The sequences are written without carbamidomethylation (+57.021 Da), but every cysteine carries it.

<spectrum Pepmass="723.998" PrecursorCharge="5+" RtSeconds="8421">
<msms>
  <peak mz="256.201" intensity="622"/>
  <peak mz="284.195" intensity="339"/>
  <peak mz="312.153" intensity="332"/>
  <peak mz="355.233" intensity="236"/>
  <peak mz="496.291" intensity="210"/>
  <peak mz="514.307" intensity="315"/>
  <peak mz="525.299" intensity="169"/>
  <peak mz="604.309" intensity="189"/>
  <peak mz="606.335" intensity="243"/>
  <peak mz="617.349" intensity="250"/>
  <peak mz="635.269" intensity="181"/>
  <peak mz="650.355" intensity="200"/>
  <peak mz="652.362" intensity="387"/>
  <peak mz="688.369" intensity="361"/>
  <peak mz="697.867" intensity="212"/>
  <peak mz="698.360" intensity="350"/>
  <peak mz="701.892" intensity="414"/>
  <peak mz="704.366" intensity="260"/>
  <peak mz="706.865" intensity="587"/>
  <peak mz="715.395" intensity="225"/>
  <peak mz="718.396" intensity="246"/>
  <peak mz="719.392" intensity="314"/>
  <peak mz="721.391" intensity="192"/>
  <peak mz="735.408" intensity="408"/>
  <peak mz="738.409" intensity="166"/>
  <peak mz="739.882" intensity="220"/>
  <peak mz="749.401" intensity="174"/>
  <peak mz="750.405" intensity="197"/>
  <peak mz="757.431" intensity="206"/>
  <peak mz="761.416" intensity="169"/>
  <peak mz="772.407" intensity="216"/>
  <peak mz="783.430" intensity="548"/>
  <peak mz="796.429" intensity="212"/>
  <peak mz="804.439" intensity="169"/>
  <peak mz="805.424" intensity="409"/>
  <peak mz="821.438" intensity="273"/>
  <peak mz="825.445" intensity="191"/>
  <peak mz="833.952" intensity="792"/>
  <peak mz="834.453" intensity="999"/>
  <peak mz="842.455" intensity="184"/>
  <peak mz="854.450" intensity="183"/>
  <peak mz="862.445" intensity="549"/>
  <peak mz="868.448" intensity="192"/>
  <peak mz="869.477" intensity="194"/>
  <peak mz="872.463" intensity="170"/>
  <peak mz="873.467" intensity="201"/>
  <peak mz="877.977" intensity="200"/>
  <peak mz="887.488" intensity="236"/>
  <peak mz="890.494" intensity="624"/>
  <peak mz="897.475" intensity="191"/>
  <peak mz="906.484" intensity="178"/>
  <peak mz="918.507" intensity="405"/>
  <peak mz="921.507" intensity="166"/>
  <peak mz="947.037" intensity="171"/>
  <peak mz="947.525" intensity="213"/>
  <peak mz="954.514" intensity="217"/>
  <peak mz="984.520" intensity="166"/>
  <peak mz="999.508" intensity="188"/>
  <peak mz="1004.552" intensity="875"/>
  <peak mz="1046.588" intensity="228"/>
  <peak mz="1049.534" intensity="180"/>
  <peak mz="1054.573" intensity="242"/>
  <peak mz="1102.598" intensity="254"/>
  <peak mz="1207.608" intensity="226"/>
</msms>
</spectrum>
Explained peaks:
514.307  y4
718.396  y6
805.424  y7
918.507  y8
1046.588  y9
652.362  y11^2+
701.892  y12^2+
783.430  y13^2+
833.952  y14^2+
890.494  y15^2+
947.037  y16^2+
1004.552  y17^2+
1102.598  y19^2+
735.408  y19^3+
999.508  b8
606.335  b10^2+
706.865  b12^2+
862.445  b15^2+
825.445  y14-NH3^2+
697.867  b12-H2O^2+
698.360  b12-NH3^2+
312.153  int(PVD)
834.453  y14^2+ 13C
Peptide: YSPHCKLLIVSNPVDILTYVAWKISGFPKNR (90%)
Modifications: only the fixed ones | Share of listed intensity explained: 52% | Backbone bonds with an ion: 15 of 30 | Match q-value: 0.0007 | Source protein: L-lactate dehydrogenase A chain (Ldha, P06151) | Position in protein: 127-157 | Measured neutral mass: 3614.954 Da

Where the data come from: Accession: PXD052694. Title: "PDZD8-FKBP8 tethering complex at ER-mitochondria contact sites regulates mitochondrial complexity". The analysed material came from Mus musculus. Biotin 50 µM 30 min labeling; SDS lysis, acetone precipitation, urea denaturation, reduction/alkylation, trypsin digestion, streptavidin bead enrichment of biotinylated peptides; nano-LC C18 120 min gradient, Q Exactive Plus, top-15 HCD DDA. Experimental condition: strain: Neuro2a; material: cells; genotype: Pdzd8-V5-TurboID knock-in; treatment: biotin; dose: 50 µM; time: 30 min; medium: DMEM complete; extract: streptavidin-enriched biotinylated peptides. The enzyme used for digestion was trypsin.